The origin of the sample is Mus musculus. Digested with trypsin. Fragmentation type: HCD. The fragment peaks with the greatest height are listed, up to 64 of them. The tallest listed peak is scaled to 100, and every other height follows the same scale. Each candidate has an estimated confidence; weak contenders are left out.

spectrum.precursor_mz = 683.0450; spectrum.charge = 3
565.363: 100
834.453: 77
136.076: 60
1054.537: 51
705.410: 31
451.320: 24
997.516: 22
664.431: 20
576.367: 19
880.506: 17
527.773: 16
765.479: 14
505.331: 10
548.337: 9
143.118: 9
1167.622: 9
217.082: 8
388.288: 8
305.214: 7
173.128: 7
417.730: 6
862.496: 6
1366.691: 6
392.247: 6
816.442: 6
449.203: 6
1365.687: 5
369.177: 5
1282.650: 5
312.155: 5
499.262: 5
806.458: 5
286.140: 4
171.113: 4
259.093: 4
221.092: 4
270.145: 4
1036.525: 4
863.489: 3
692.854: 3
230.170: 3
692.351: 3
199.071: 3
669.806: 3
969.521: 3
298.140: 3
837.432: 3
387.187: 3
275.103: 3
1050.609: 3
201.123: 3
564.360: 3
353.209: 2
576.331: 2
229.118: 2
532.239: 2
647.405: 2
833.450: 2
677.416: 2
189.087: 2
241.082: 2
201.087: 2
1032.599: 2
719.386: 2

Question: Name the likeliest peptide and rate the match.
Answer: [+304.2071]-SLAEEYGLDTVNK[+304.2071]
How sure: near certain, 99%

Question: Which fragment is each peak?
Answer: y_1 (451.32), y_2 (565.36), y_3 (664.43), y_4 (765.48), y_5 (880.51), y_7 (1050.61), b_1 (392.25), b_2 (505.33), b_3 (576.37), b_4 (705.41), b_5 (834.45), b_6 (997.52), b_7 (1054.54), b_8 (1167.62), b_9 (1282.65), y_2-17 (548.34), y_3-17 (647.41), y_5-18 (862.50), y_7-18 (1032.60), b_5-18 (816.44), b_7-18 (1036.53), b_10-18 (1365.69), a_4 (677.42), a_5 (806.46), a_6 (969.52), int. GL-28 (143.12), int. GL (171.11), int. TV-28 (173.13), int. DT-28 (189.09), int. DT-18 (199.07), int. AE (201.09), int. TV (201.12), int. DT (217.08), int. YG (221.09), int. LD (229.12), int. EE-18 (241.08), int. EE (259.09), int. GLD (286.14), int. GLDT (387.19), int. YGLD (449.20), Imm-Y (136.08), whole tag (305.21), b_10-18 13C (1366.69)

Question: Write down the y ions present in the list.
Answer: y1, y2, y3, y4, y5 and y7.